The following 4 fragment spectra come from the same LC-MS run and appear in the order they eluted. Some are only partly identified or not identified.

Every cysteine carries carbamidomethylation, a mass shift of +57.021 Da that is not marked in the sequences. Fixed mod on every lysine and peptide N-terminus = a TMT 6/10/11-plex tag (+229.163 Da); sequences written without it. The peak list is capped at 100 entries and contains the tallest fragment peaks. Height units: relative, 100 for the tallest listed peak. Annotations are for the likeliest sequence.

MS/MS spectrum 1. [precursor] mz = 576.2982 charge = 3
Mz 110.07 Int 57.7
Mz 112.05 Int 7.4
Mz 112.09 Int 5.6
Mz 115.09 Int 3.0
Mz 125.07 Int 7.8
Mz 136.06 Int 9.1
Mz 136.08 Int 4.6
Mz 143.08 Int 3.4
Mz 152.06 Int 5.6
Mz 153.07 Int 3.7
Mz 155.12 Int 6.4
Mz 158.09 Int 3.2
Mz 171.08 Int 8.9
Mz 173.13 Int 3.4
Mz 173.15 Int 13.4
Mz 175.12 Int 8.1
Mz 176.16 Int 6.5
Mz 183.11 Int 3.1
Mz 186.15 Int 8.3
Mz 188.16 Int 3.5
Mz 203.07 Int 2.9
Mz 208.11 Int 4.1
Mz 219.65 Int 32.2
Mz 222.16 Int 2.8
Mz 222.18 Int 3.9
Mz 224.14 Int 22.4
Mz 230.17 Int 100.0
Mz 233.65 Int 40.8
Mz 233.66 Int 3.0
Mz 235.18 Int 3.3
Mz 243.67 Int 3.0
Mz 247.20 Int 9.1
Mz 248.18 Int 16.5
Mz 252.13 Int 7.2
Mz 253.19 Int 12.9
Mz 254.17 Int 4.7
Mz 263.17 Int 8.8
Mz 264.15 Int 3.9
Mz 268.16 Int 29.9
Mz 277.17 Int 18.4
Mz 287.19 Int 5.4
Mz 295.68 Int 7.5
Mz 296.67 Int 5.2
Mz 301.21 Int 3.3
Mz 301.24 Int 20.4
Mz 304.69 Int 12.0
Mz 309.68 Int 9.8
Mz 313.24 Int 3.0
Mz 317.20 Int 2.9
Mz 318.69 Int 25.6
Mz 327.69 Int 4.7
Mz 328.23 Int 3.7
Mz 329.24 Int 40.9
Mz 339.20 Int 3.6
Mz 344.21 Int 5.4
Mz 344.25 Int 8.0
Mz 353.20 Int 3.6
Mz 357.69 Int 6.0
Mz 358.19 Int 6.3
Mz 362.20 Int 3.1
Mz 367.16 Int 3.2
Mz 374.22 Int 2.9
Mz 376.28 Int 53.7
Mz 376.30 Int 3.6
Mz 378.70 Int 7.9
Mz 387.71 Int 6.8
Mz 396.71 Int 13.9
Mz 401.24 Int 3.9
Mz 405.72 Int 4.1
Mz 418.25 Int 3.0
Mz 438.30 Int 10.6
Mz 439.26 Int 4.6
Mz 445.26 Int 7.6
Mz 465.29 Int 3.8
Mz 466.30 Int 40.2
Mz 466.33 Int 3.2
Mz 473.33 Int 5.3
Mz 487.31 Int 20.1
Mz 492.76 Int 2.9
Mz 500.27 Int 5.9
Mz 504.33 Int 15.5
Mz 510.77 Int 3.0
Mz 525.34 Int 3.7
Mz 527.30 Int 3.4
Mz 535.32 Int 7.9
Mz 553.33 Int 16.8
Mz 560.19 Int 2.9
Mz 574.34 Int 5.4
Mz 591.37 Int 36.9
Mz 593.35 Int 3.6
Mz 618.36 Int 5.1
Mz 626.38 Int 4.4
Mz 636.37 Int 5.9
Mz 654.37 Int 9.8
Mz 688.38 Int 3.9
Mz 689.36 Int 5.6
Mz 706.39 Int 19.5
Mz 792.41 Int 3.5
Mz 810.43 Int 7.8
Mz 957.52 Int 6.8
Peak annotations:
376.28 y1
504.33 y2
591.37 y3
706.39 y4
329.24 b1
466.30 b2
233.65 b2^2
553.33 b3
277.17 b3^2
654.37 b4
327.69 b4^2
487.31 y2-NH3
574.34 y3-NH3
688.38 y4-H2O
689.36 y4-NH3
401.24 y5-H2O^2
535.32 b3-H2O
268.16 b3-H2O^2
636.37 b4-H2O
318.69 b4-H2O^2
362.20 b5-H3PO4^2
810.43 b6-H3PO4
405.72 b6-H3PO4^2
301.24 a1
438.30 a2
525.34 a3
626.38 a4
203.07 DS internal
110.07 immonium H
230.17 intact tag
Putative peptide: VHSTS(+79.97)SLDSQK
ID confidence: 0.85
Alternative assignments: VHST(+79.97)SSLDSQK, 0.10; VHSTSS(+79.97)LDSQK, 0.05
PTMs: phosphorylation on S5
Precursor error: +1.4 ppm
Explained intensity: 58%
Bonds covered: 8 of 10
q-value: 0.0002

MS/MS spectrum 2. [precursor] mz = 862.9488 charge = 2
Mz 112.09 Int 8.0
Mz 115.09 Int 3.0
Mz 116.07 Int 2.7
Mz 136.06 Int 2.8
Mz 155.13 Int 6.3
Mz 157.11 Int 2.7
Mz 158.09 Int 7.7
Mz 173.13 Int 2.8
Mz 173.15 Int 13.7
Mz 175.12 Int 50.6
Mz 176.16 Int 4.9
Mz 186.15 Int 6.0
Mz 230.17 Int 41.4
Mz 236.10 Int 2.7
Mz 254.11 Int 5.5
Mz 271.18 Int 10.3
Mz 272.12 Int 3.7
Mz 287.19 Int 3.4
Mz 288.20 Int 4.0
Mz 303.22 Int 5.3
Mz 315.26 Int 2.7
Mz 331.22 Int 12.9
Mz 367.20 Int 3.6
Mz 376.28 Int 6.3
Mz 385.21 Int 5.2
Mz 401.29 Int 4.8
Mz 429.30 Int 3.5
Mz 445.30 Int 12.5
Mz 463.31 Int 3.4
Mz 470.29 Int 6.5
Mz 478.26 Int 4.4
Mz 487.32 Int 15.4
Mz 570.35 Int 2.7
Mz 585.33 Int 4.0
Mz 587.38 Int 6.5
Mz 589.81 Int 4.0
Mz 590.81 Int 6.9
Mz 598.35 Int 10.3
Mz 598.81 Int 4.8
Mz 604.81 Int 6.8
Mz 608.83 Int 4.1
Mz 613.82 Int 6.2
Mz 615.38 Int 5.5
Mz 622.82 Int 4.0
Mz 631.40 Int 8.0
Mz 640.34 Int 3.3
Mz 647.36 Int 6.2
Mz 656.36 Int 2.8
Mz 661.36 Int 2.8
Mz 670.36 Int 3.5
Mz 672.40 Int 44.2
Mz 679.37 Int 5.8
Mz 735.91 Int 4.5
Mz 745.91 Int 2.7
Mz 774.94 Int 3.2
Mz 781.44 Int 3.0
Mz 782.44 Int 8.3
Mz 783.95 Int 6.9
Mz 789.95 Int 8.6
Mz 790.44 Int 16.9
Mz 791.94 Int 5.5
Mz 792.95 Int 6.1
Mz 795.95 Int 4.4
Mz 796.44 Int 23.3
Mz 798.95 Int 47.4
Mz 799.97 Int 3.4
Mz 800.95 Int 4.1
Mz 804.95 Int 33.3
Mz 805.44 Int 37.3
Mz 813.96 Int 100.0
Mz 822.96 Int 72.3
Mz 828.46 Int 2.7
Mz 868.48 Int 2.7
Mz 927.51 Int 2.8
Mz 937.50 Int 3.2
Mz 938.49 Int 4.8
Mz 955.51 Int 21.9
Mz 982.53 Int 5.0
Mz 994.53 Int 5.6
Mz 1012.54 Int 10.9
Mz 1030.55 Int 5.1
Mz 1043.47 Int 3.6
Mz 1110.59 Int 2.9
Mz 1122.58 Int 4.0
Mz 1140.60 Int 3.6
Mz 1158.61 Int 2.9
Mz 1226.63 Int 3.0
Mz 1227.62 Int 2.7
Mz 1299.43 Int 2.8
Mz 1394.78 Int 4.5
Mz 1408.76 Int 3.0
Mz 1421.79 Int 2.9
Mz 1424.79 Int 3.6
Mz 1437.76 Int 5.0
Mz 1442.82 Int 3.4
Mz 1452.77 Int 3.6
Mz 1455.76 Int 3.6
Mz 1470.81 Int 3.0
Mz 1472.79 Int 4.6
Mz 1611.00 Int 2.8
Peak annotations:
175.12 y1
288.20 y2
401.29 y3
672.40 y6
331.22 b1
487.32 b2
615.38 b3
157.11 y1-H2O
158.09 y1-NH3
271.18 y2-NH3
828.46 y8-H3PO4
1012.54 y10-H3PO4
1140.60 y11-H3PO4
470.29 b2-NH3
598.35 b3-NH3
781.44 b5-H2O
782.44 b5-NH3
868.48 b6-H2O
955.51 b7-H3PO4
478.26 b7-H3PO4^2
1226.63 b10-H3PO4
613.82 b10-H3PO4^2
670.36 b11-H3PO4^2
303.22 a1
587.38 a3
813.96 p-H3PO4^2
254.11 PSS-H2O internal
272.12 PSS internal
385.21 PSSI internal
112.09 immonium R-NH3
230.17 intact tag
Putative peptide: TRQPSSS(+79.97)PSSIIR
ID confidence: 0.95
PTMs: phosphorylation on S7
Precursor error: +0.5 ppm
Explained intensity: 45%
Bonds covered: 7 of 12

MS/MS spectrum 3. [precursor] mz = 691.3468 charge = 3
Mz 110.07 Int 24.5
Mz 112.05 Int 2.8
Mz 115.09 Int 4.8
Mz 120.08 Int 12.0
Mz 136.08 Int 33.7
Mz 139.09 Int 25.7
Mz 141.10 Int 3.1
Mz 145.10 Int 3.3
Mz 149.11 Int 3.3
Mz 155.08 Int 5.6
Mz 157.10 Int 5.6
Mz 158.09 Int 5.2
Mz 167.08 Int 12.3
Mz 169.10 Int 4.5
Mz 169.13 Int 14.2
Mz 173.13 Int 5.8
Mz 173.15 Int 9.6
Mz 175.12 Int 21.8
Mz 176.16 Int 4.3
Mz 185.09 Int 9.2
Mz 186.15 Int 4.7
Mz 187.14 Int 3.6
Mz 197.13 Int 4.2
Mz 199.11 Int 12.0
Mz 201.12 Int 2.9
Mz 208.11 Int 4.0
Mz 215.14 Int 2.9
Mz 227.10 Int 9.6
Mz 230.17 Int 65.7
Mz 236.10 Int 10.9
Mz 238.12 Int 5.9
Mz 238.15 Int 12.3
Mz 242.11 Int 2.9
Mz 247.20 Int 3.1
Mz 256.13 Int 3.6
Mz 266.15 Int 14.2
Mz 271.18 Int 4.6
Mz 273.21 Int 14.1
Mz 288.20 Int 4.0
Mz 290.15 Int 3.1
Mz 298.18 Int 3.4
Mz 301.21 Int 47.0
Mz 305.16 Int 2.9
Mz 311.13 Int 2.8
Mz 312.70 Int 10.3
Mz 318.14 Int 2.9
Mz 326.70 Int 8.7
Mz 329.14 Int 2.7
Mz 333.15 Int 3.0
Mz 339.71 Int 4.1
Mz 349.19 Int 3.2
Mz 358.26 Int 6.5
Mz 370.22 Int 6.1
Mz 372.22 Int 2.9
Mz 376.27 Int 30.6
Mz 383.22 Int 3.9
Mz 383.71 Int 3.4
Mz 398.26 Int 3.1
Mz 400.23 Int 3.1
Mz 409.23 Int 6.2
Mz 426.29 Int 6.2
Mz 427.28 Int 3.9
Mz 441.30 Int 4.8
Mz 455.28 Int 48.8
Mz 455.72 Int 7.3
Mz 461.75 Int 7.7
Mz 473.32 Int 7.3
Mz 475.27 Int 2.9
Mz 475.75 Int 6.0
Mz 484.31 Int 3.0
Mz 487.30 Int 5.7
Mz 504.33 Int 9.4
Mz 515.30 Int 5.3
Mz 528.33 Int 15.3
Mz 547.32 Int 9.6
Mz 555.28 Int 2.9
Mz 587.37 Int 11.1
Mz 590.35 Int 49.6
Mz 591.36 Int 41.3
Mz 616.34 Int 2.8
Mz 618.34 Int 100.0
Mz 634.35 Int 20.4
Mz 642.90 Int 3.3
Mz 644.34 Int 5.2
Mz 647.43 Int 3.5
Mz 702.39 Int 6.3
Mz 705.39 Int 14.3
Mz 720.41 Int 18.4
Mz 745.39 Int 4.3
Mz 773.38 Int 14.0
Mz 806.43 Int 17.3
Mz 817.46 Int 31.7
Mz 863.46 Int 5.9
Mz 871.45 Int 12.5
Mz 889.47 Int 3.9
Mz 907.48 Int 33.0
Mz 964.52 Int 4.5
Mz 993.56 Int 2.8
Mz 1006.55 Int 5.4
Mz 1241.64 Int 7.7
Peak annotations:
175.12 y1
288.20 y2
547.32 y5
634.35 y6
705.39 y7
806.43 y8
907.48 y9
1006.55 y10
301.21 b1
398.26 b2
455.28 b3
618.34 b4
158.09 y1-NH3
271.18 y2-NH3
372.22 y3-NH3
616.34 y6-H2O
889.47 y9-H2O
871.45 b7-H3PO4
273.21 a1
427.28 a3
590.35 a4
298.18 PVT internal
318.14 PGY internal
136.08 immonium Y
230.17 intact tag
Putative peptide: APGYPSS(+79.97)PVTTASGTTLR
ID confidence: 0.75
Alternative assignments: APGYPS(+79.97)SPVTTASGTTLR, 0.25

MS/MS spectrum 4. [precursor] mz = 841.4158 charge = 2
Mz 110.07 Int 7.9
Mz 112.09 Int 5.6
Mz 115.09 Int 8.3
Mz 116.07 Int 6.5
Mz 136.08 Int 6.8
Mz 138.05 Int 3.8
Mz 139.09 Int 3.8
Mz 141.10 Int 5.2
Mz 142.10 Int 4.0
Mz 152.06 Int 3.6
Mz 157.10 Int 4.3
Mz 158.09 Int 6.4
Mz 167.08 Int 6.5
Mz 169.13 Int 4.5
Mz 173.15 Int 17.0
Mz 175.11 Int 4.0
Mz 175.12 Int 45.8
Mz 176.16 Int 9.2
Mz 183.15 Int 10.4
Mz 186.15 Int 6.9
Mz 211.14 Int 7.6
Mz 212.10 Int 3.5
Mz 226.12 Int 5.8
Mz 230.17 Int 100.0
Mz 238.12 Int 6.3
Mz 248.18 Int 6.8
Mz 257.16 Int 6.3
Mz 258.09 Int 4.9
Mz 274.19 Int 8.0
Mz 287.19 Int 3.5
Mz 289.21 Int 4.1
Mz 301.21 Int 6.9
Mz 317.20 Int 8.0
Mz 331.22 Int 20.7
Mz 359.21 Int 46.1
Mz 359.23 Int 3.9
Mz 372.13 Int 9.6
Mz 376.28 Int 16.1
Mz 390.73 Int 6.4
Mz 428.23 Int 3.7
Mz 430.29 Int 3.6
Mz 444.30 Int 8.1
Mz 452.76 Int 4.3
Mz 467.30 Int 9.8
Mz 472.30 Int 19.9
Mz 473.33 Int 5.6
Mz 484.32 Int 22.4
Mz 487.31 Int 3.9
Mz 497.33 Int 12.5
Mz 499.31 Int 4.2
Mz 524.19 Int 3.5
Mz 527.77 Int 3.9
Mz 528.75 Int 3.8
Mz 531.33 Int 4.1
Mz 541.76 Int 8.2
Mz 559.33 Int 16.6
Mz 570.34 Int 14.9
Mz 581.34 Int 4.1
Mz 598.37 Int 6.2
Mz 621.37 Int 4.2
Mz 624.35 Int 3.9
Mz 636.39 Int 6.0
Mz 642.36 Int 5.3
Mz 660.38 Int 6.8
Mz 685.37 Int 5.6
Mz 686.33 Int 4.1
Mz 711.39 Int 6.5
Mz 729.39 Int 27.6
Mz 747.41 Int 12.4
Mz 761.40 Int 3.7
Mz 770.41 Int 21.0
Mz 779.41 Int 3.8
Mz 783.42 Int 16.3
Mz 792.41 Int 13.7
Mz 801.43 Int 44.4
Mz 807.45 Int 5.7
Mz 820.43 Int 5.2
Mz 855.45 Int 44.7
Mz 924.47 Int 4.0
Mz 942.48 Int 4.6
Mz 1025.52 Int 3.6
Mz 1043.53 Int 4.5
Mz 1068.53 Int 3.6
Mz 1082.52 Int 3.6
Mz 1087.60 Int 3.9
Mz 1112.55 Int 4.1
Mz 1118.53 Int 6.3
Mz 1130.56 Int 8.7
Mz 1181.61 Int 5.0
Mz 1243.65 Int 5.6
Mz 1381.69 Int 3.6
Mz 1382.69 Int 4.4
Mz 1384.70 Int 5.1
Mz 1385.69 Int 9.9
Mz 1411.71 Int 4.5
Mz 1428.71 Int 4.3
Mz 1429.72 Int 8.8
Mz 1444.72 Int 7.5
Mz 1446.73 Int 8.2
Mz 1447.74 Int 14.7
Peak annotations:
175.12 y1
274.19 y2
484.32 y4
598.37 y5
855.45 y7
359.21 b1
472.30 b2
559.33 b3
660.38 b4
158.09 y1-NH3
257.16 y2-NH3
467.30 y4-NH3
581.34 y5-NH3
924.47 y8-H3PO4
1025.52 y9-H3PO4
1112.55 y10-H3PO4
642.36 b4-H2O
729.39 b5-H3PO4
331.22 a1
444.30 a2
531.33 a3
372.13 PCN internal
112.09 immonium R-NH3
230.17 intact tag
Putative peptide: ELSTS(+79.97)PCNPIVR
ID confidence: 0.80
Alternative assignments: ELST(+79.97)SPCNPIVR, 0.15

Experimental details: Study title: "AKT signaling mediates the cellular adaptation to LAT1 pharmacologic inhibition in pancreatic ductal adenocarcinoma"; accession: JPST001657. Sampled organism(s): Homo sapiens. Cell lysates digested, labelled with tandem mass tags, phosphopeptides enriched by immobilized metal affinity chromatography (stepwise elution fractions); LC-MS/MS on a Q Exactive with MS2-based TMT quantitation. The digesting enzyme was trypsin. Instrument of acquisition: Q Exactive.